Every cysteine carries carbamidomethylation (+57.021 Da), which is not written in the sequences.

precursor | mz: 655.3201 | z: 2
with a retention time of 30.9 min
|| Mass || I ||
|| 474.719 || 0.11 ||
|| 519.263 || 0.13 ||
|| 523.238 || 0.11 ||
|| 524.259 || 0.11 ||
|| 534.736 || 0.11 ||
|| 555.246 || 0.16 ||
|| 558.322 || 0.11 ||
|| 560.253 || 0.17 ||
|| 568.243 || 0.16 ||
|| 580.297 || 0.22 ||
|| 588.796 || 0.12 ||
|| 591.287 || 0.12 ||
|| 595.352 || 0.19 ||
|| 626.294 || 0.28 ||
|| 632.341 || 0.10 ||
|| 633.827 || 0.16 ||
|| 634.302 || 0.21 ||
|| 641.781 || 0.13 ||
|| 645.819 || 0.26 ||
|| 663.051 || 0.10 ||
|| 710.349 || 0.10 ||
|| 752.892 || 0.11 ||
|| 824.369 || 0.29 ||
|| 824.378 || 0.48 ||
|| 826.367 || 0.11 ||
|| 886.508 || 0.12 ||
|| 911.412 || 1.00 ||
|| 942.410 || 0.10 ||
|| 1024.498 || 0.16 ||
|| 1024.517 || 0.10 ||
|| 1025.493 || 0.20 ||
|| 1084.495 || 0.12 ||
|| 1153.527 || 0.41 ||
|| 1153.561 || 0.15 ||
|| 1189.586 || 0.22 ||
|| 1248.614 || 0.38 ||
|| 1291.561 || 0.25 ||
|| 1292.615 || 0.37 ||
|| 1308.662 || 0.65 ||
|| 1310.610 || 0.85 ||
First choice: GVELSNEETGFK (high)
Elemental formula: C56H88N14O22 | Calculated monoisotopic mass: 1308.6198 Da | Explained intensity: 25% | Bond coverage: 4 of 11 | Protein: RHS repeat-associated core domain-containing protein (D1632_16575, A0A3M7L763) | Location: 944-955 | Species: Chryseobacterium nematophagum | Precursor neutral mass: 1308.626 Da | Order not shown by the fragments: G1-V2, N6-K12
Marked peaks: 824.378: y7, 911.412: y8, 1024.498: y9, 1153.527: y10, 942.410: b9-NH3, 1025.493: y9 M+1

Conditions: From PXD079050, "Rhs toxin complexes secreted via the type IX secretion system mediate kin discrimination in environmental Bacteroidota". The sample is from Chryseobacterium nematophagum. Experimental condition: material: culture supernatant (secreted proteins); genotype: wild type; time: overnight culture; extract: TCA precipitation. Digestion enzyme: trypsin. Instrument = timsTOF HT.